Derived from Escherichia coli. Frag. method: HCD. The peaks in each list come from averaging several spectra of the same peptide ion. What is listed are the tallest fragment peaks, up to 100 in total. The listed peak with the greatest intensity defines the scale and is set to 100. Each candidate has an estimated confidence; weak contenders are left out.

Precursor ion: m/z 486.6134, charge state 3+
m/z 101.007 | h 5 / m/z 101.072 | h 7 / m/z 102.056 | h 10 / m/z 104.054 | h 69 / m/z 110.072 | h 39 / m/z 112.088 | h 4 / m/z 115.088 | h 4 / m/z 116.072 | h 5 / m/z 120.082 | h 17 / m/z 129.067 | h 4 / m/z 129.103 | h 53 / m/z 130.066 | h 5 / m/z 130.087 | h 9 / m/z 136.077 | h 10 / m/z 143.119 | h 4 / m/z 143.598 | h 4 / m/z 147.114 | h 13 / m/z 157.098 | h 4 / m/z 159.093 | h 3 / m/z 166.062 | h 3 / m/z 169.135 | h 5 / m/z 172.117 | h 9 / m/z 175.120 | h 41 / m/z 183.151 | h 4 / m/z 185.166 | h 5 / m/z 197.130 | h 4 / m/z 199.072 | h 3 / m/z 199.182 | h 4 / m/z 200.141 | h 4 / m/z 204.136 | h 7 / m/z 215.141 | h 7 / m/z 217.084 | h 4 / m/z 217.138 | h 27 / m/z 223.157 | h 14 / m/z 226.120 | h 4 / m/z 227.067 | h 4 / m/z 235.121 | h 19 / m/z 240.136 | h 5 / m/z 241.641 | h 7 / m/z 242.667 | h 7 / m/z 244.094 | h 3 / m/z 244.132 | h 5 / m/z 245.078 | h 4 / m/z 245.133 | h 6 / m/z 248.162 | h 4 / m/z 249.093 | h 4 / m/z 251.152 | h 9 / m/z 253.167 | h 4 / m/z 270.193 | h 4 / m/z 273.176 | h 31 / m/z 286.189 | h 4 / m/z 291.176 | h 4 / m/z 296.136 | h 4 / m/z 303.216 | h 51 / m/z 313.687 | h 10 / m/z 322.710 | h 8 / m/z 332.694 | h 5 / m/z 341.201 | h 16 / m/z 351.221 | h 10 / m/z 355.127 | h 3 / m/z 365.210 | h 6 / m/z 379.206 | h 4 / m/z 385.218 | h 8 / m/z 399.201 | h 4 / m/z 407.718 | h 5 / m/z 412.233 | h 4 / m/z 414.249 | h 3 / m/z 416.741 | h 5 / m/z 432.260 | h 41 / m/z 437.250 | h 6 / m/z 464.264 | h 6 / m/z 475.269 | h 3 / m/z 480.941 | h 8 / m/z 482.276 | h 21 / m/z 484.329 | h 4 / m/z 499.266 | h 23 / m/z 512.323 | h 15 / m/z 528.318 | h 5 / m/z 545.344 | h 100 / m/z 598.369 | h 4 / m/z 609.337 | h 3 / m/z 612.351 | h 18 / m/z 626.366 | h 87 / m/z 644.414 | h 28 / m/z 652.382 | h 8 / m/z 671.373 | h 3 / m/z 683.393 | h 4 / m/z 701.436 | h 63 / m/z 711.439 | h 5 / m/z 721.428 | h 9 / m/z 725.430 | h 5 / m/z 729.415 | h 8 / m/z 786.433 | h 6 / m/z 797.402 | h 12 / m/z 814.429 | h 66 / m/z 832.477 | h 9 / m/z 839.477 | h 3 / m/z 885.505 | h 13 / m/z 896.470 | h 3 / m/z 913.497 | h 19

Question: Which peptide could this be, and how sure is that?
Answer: LRELNMGVLEKR
Confidence: 0.99

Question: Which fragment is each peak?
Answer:
y1	175.120
y2	303.216
y3	432.260
y4	545.344
y4^2	273.176
y5	644.414
y5^2	322.710
y6	701.436
y6^2	351.221
y7	832.477
y7^2	416.741
b2	270.193
b4	512.323
b5	626.366
b5^2	313.687
b6^2	379.206
b7	814.429
b7^2	407.718
b8	913.497
y2-NH3	286.189
y2-NH3^2	143.598
y3-H2O	414.249
y4-NH3	528.318
b2-NH3	253.167
b5-NH3	609.337
b7-NH3	797.402
b7-NH3^2	399.201
b8-NH3	896.470
a4	484.329
a5	598.369
a7	786.433
a8	885.505
precursor-NH3^3	480.941
precursor^2	729.415
internal-GV-CO	129.103
internal-GV	157.098
imm E	102.056
imm M	104.054
imm R-NH3	112.088